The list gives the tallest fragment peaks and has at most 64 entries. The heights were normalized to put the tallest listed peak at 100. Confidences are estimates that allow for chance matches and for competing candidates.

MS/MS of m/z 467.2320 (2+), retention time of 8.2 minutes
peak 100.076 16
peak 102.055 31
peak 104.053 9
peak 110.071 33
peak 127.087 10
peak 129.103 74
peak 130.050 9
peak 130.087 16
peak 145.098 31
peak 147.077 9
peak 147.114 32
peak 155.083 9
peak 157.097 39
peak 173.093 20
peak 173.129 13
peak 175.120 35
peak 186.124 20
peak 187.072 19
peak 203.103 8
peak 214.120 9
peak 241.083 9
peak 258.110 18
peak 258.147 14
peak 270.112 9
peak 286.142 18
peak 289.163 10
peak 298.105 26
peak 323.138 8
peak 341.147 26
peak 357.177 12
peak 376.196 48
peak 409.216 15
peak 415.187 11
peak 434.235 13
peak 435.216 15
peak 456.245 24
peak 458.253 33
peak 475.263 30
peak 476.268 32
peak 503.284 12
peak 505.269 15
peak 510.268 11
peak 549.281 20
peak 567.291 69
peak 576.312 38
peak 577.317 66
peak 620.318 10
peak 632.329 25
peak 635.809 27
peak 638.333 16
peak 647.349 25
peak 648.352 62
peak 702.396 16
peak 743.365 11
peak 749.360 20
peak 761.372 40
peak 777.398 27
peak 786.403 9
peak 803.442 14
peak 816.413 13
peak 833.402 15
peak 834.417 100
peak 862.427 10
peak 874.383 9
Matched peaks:
m/z 102.055: immonium E
m/z 129.103: y1-H2O
m/z 130.087: y1-NH3
m/z 145.098: a2
m/z 147.114: y1
m/z 155.083: b2-H2O
m/z 173.093: b2
m/z 258.147: y2-NH3
m/z 503.284: y4
m/z 632.329: y5
m/z 743.365: y6-H2O
m/z 761.372: y6
m/z 862.427: y7
Likeliest peptide: ATEEDLQK, fairly high
Chemical formula: C38H64N10O17
Monoisotopic mass: 932.4451 Da
Error: +4.7 ppm
Matched intensity: 22%
Protein: RNA polymerase sigma factor (fliA, Q726C4)
Protein positions: 138-145
Order not fixed by the main ion series: D5-Q7

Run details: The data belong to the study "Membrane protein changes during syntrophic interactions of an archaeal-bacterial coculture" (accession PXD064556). Organisms in this study: Nitratidesulfovibrio vulgaris str. Hildenborough and Methanococcus maripaludis S2. Sample details: material: whole cells; medium: CCMA medium, anaerobic, 37 °C; time: stationary phase. Protein digestion was performed with trypsin. Instrument used: Orbitrap Exploris 480. Fragmentation used: HCD.